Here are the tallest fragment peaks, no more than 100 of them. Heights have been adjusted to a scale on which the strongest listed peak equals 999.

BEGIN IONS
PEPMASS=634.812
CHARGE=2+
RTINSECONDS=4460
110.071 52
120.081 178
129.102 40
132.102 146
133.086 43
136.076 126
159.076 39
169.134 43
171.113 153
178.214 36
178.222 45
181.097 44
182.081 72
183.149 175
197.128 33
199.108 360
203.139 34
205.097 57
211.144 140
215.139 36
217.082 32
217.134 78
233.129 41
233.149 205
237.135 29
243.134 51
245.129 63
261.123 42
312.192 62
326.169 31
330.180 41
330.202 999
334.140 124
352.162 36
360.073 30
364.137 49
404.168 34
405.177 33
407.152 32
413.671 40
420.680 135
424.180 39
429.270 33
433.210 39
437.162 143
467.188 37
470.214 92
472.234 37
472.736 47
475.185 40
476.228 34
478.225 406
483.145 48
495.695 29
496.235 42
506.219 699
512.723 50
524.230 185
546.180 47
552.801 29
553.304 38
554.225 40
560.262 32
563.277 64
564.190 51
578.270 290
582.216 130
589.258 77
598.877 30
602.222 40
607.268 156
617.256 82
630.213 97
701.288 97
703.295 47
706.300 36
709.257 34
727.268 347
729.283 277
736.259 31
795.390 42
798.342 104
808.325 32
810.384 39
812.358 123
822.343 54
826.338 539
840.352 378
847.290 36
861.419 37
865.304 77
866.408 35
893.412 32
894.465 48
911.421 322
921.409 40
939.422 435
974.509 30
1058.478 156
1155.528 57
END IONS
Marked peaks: [(132.102, "y1 +L"), (233.149, "y2 +T"), (330.202, "y3 +P"), (429.270, "y4 +V"), (1058.478, "y9"), (1155.528, "y10 +P"), (578.270, "y10^2"), (211.144, "b2 +LP"), (703.295, "b6"), (840.352, "b7 +H"), (420.680, "b7^2"), (939.422, "b8 +V"), (470.214, "b8^2"), (215.139, "y2-H2O"), (312.192, "y3-H2O"), (822.343, "b7-H2O"), (921.409, "b8-H2O"), (560.262, "b10-H2O^2"), (183.149, "a2"), (812.358, "a7"), (911.421, "a8"), (352.162, "internal DHV"), (467.188, "internal DDHV"), (475.185, "internal PFDD"), (483.145, "internal DDDH"), (727.268, "internal PFDDDH"), (110.071, "H immonium"), (120.081, "F immonium")]
First choice: LPFDDDHVPTL - 99%
Molecular formula: C58H85N13O19
Calculated monoisotopic mass: 1267.6085 Da
Matched intensity: 44%
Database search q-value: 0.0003
Source protein: 5'-AMP-activated protein kinase catalytic subunit alpha-1 (PRKAA1, Q13131)
Residues: 223-233
Species: Homo sapiens
Neutral mass: 1267.609 Da
Order taken from the database: F3-D6

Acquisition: Organism: Homo sapiens. Conditions of this sample: extract: HLA-I bound peptides (immunoprecipitation). No digest: the peptides were measured without adding a protease. Acquisition details: instrument Orbitrap Fusion Lumos, fragmentation HCD.